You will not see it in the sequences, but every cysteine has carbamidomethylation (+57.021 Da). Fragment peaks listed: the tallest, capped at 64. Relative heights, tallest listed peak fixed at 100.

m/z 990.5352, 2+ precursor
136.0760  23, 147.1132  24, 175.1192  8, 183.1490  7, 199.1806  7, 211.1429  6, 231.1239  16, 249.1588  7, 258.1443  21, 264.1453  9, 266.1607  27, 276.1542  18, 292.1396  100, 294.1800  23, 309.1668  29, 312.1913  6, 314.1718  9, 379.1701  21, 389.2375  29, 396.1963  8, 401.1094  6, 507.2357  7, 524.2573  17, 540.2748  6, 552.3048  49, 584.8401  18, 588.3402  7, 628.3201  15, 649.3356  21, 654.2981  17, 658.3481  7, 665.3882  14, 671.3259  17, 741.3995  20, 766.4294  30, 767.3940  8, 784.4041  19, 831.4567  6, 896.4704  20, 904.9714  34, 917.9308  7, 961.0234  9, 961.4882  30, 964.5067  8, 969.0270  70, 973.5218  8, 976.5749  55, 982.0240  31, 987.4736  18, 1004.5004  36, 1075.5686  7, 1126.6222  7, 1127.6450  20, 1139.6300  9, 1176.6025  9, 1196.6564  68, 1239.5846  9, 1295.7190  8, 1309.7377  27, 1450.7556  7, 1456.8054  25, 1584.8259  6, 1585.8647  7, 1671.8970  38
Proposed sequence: [+43.0058]-KHSQFIGYPITLYLEK
Conf.: 0.50
Alternative assignments: [+43.0058]-KHSQFLGYPITLYLEK 0.50
The sequence fits with Ile and with Leu.
Precursor neutral mass: 1979.056 Da
Matched peaks for the leading candidate:
136.0760  23 [imm. Y], 147.1132  24 [y1], 175.1192  8 [?], 183.1490  7 [internal PI-CO], 199.1806  7 [?], 211.1429  6 [internal PI], 231.1239  16 [?], 249.1588  7 [?], 258.1443  21 [y2-H2O], 264.1453  9 [?], 266.1607  27 [?], 276.1542  18 [y2], 292.1396  100 [b2-NH3], 294.1800  23 [internal PIT-H2O], 309.1668  29 [b2], 312.1913  6 [internal PIT], 314.1718  9 [?], 379.1701  21 [b3-NH3], 389.2375  29 [y3], 396.1963  8 [b3], 401.1094  6 [?], 507.2357  7 [b4-NH3], 524.2573  17 [b4], 540.2748  6 [?], 552.3048  49 [y4], 584.8401  18 [?], 588.3402  7 [internal PITLY], 628.3201  15 [?], 649.3356  21 [b11-H2O²⁺], 654.2981  17 [b5-NH3], 658.3481  7 [b11²⁺], 665.3882  14 [y5], 671.3259  17 [b5], 741.3995  20 [?], 766.4294  30 [y6], 767.3940  8 [b6-NH3], 784.4041  19 [b6], 831.4567  6 [?], 896.4704  20 [y15-NH3²⁺], 904.9714  34 [y15²⁺], 917.9308  7 [?], 961.0234  9 [?], 961.4882  30 [?], 964.5067  8 [?], 969.0270  70 [?], 973.5218  8 [?], 976.5749  55 [y8], 982.0240  31 [precursor-NH3²⁺], 987.4736  18 [b8-NH3], 1004.5004  36 [b8], 1075.5686  7 [?], 1126.6222  7 [?], 1127.6450  20 [?], 1139.6300  9 [y9], 1176.6025  9 [?], 1196.6564  68 [y10], 1239.5846  9 [?], 1295.7190  8 [?], 1309.7377  27 [y11], 1450.7556  7 [?], 1456.8054  25 [y12], 1584.8259  6 [?], 1585.8647  7 [?], 1671.8970  38 [y14]

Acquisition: Organism of origin: Homo sapiens. Digestion was done with trypsin. The technique used to fragment the peptides was HCD.